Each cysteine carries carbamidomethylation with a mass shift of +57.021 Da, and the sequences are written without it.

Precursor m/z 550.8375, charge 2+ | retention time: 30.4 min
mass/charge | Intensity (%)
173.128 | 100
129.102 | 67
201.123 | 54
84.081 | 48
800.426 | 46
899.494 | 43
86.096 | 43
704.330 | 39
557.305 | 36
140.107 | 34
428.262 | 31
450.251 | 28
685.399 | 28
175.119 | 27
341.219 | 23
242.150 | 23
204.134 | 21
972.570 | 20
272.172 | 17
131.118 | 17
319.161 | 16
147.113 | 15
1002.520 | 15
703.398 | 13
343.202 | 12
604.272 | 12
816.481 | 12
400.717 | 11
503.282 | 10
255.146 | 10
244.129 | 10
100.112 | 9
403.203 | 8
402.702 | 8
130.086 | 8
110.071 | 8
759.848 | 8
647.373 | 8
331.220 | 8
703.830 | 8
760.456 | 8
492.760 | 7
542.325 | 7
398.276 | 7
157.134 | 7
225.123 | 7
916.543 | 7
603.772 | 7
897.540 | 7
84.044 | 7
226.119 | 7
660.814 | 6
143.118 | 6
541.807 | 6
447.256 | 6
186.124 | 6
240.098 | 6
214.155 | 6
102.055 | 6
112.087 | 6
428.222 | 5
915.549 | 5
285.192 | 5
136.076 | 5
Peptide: KGVITVK[+56.0262]DGK
Confidence: 0.70
Runners-up: K[+56.0262]GVITVKDGK, probability 0.15
Source protein: 60 kDa heat shock protein, mitochondrial (HSPD1, P10809)
Protein positions: 196-205
Peaks accounted for (top candidate): {"84.081": "Imm-K-NH3", "86.096": "Imm-L/I", "129.102": "y1-H2O+", "130.086": "y1-NH3+", "147.113": "y1+", "186.124": "b2+", "204.134": "y2+", "285.192": "b3+", "319.161": "y3+", "398.276": "b4+", "503.282": "y4+", "542.325": "precursor-NH3++", "703.398": "y6+", "816.481": "y7+", "897.540": "b8+", "915.549": "y8+", "972.570": "y9+"}

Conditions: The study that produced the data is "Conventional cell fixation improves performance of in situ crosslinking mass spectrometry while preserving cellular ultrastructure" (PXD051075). The study's record names Escherichia coli and Homo sapiens. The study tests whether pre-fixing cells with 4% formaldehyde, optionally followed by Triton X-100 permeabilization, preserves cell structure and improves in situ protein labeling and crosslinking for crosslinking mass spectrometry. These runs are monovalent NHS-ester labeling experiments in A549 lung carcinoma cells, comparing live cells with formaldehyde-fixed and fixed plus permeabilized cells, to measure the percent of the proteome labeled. Protein cleavage by trypsin. Peptides were fragmented with HCD and the spectra were recorded on Orbitrap Eclipse.